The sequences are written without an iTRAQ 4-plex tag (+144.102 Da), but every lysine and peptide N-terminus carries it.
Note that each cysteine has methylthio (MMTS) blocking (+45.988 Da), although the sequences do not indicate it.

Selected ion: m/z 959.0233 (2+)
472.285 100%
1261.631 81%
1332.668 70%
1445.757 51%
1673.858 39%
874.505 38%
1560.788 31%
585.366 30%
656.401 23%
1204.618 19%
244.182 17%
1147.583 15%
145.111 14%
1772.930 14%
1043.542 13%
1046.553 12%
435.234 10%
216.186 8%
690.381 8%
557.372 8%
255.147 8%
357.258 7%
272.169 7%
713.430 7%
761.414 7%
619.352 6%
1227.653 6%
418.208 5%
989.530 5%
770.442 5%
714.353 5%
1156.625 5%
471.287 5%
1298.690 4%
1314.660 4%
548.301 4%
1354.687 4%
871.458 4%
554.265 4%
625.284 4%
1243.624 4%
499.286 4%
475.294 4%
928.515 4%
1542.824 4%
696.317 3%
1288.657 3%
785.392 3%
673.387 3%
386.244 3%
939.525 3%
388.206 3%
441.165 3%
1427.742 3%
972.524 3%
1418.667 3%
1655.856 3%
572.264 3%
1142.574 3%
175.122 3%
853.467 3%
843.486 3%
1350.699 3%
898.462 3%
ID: VLDLAGGTGDLAAAIYPR
Confidence: confident, 99%
Mods: only the fixed ones
Chemical formula: C83[13C]3H141N22[15N]O26
Bond coverage: 16 of 17
Organism: Acidithiobacillus ferrooxidans
Ions assigned:
175.122 → y1
272.169 → y2
435.234 → y3
619.352 → y5
690.381 → y6
761.414 → y7
874.505 → y8
989.530 → y9
1046.553 → y10
1147.583 → y11
1204.618 → y12
1261.631 → y13
1332.668 → y14
1445.757 → y15
1560.788 → y16
1673.858 → y17
357.258 → b2
472.285 → b3
585.366 → b4
656.401 → b5
713.430 → b6
770.442 → b7
928.515 → b9
1043.542 → b10
1156.625 → b11
1227.653 → b12
1298.690 → b13
255.147 → y2-NH3
418.208 → y3-NH3
972.524 → y9-NH3
1243.624 → y13-H2O
1314.660 → y14-H2O
1427.742 → y15-H2O
1655.856 → y17-H2O
853.467 → b8-H2O
216.186 → a1
557.372 → a4

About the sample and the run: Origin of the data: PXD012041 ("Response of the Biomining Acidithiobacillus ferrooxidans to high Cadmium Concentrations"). The material is from Acidithiobacillus ferrooxidans ATCC 53993. The sample: strain: ATCC 53993; material: cells; itraq mix: control (114), adapted to 100 mM CdSO4 (115), 60 min shock in 75 mM CdSO4 (116). Digestion: trypsin. Data acquired on TripleTOF 5600.